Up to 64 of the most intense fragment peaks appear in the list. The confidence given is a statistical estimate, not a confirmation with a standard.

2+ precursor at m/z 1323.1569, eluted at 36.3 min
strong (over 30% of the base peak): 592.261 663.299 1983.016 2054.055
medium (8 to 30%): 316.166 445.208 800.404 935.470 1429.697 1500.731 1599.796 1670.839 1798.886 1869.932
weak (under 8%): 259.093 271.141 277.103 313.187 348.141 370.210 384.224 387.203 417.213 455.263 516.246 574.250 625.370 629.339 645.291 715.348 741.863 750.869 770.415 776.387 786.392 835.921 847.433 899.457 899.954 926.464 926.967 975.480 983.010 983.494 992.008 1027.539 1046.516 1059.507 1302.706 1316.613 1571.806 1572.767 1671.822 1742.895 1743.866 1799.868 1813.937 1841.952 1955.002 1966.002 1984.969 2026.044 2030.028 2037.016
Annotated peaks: 277.103 -> y(2) +EE, 348.141 -> y(3) +A, 592.261 -> y(5) +PF, 663.299 -> y(6) +A, 776.387 -> y(7) +I, 975.480 -> y(9) +QA, 1046.516 -> y(10) +A, 1742.895 -> y(16), 1813.937 -> y(17) +A, 2030.028 -> y(19) +SE, 1059.507 -> b(10), 1316.613 -> b(12) +QE, 1429.697 -> b(13) +L, 715.348 -> b(13)++, 1500.731 -> b(14) +A, 750.869 -> b(14)++, 1599.796 -> b(15) +V, 800.404 -> b(15)++, 1670.839 -> b(16) +A, 835.921 -> b(16)++, 1798.886 -> b(17) +Q, 899.954 -> b(17)++, 1869.932 -> b(18) +A, 935.470 -> b(18)++, 1983.016 -> b(19) +I, 992.008 -> b(19)++, 2054.055 -> b(20) +A, 1027.539 -> b(20)++, 259.093 -> y(2)-H2O, 574.250 -> y(5)-H2O, 645.291 -> y(6)-H2O, 741.863 -> b(14)-H2O++, 926.464 -> b(18)-H2O++, 926.967 -> b(18)-NH3++, 1966.002 -> b(19)-NH3, 983.010 -> b(19)-H2O++, 983.494 -> b(19)-NH3++, 2037.016 -> b(20)-NH3, 1571.806 -> a(15), 271.141 -> int(AQA), 313.187 -> int(QAI), 316.166 -> int(APF), 370.210 -> int(AVAQ), 384.224 -> int(AQAI), 387.203 -> int(APFA), 445.208 -> int(PFAE)
Peptide call: ATNSELSEARQELAVAQAIAPFAEE [high, 99%]
Formula: C113H181N31O42
Error: +0.5 ppm
Explained intensity: 89%
Backbone bonds with an ion: 15 of 24
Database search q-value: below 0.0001
Source protein: Protein phosphatase/cyclic nucleotide-binding domain protein (MXAN_4398, Q1D452)
Protein positions: 400-424
Species: Myxococcus xanthus
Precursor neutral mass: 2644.299 Da
Residues the ladder does not order: A1-L6, S7-E8, Q11-E12, P21-F22

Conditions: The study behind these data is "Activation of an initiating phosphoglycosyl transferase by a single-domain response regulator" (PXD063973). The sample is from Myxococcus xanthus DK 1622. Experimental condition: strain: DK1622 background; material: cells. Proteolysis was carried out with trypsin. Fragmentation was carried out by HCD, with Orbitrap Exploris 480 as the instrument.